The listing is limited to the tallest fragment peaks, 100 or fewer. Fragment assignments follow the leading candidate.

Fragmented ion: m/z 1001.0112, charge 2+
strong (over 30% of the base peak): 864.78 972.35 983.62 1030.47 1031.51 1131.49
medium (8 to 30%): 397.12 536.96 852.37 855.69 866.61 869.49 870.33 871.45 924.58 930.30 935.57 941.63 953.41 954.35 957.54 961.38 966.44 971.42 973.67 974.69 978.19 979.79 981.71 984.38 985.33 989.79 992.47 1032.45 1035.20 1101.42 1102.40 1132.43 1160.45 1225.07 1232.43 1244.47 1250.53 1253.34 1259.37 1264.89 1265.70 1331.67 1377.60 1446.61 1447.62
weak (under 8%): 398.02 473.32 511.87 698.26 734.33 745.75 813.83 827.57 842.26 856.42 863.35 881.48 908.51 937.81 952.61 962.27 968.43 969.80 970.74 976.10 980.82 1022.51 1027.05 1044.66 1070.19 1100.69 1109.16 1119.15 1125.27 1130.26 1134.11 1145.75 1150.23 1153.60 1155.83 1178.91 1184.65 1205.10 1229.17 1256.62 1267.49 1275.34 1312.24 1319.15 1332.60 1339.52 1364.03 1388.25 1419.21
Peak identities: 864.78 (y14^2+) | 1030.47 (y7) | 1031.51 (y7 iso1) | 1131.49 (y8) | 971.42 (b9) | 953.41 (b9-H2O) | 954.35 (b9-H2O iso1) | 1331.67 (y10) | 1446.61 (y11) | 1244.47 (y9) | 852.37 (b8-H2O) | 1447.62 (y11 iso1) | 1332.60 (y10 iso1)
Call: C(cam)IPALDSLTPANEDQK(tmt), probable
Molecular formula: C82[13C]4H142N21[15N]O30S | Error: -0.4 ppm | Intensity explained: 32% | Bond coverage: 6 of 15 | Organism: Homo sapiens

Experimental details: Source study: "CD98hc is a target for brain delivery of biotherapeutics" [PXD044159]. The origin of the sample is Homo sapiens. The proteins were cleaved with trypsin. The peptide ions were fragmented by CID; the mass spectrometer was Orbitrap Fusion. Low-resolution MS/MS; allow 0.5 m/z on fragment masses.